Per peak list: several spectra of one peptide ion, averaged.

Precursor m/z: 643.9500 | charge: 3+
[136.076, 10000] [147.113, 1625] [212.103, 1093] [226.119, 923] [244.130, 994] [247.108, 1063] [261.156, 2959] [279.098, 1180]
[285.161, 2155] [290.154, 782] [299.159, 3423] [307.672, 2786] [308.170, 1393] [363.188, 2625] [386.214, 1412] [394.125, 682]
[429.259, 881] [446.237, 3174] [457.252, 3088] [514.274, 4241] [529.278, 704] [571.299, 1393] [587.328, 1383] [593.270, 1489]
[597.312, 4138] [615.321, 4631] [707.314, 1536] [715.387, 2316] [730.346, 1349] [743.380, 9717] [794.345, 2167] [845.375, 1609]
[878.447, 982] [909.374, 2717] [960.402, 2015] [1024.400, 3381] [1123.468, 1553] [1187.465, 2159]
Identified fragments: y1 +K at 147.113 | y2 +N at 261.156 | y4 +GQ at 446.237 | y5 +M(ox) at 593.270 | y6 +N at 707.314 | y7 +S at 794.345 | y8 +D at 909.374 | y9 +D at 1024.400 | y10 +Y at 1187.465 | b4 at 386.214 | b5 +A at 457.252 | b6 +G at 514.274 | b7 +T at 615.321 | b8 +Q at 743.380 | y2-NH3 at 244.130 | y5-CH4SO at 529.278 | y7-CH4SO at 730.346 | y8-CH4SO at 845.375 | y9-CH4SO at 960.402 | y10-CH4SO at 1123.468 | b7-H2O at 597.312 | b7-H2O(2+) at 299.159 | b8-H2O(2+) at 363.188 | a5 at 429.259 | a7 at 587.328 | a8 at 715.387 | internal YD at 279.098 | internal YDD at 394.125 | imm(Y) at 136.076
Best match: TRGAAGTQYDDSNM(ox)GQNK - 0.99
Modifications: oxidation on M14
Elemental formula: C75H120N26O32S
Theoretical neutral mass: 1928.8283 Da
Source protein: Outer membrane protein TolC (tolC, P02930)
Order not fixed by the main ion series: T1-A4, G15-Q16

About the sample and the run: Taxon: Escherichia coli. Tandem mass spectra were obtained by HCD.